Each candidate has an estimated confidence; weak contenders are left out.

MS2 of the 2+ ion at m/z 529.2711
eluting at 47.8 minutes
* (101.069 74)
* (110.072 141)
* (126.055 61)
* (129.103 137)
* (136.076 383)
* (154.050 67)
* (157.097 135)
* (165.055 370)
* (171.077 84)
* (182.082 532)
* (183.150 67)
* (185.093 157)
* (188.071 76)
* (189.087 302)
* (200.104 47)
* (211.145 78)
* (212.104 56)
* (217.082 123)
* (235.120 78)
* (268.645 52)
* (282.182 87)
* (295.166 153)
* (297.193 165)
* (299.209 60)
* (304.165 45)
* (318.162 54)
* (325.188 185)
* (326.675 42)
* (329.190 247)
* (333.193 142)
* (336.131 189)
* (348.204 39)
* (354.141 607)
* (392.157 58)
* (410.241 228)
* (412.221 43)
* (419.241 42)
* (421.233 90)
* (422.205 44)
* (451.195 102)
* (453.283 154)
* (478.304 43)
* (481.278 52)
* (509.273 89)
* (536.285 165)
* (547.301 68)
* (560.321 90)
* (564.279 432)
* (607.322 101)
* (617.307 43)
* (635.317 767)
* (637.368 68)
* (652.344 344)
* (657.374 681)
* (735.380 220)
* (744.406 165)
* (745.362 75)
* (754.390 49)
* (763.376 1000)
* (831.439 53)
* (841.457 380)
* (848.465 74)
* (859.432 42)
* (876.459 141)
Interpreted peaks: 182.082 y1, 295.166 y2, 841.457 y7, 421.233 y7++, 217.082 b2, 354.141 b3, 451.195 b4, 564.279 b5, 635.317 b6, 318.162 b6++, 763.376 b7, 876.459 b8, 336.131 b3-H2O, 617.307 b6-H2O, 745.362 b7-H2O, 859.432 b8-NH3, 189.087 a2, 536.285 a5, 607.322 a6, 735.380 a7, 848.465 a8, 183.150 internal-PL-CO, 200.104 internal-AQ, 211.145 internal-PL, 235.120 internal-HP, 282.182 internal-PLA, 348.204 internal-HPL, 410.241 internal-PLAQ, 419.241 internal-HPLA, 110.072 imm(H), 136.076 imm(Y)
Candidate sequences:
1) SEHPLAQLY - 0.99
Modifications: none
Formula: C48H72N12O15
Precursor error: +3.4 ppm
Explained intensity: 62%
Bond coverage: 7 of 8
Protein: cGMP-specific 3',5'-cyclic phosphodiesterase (PDE5A, O76074)
Position in protein: 668-676
Measured neutral mass: 1056.528 Da
Order taken from the database: S1-E2

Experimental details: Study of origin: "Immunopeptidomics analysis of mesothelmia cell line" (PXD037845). The sample derives from Homo sapiens. The peptides under study were measured in the absence of a protease digestion step. Instrument: Orbitrap Fusion.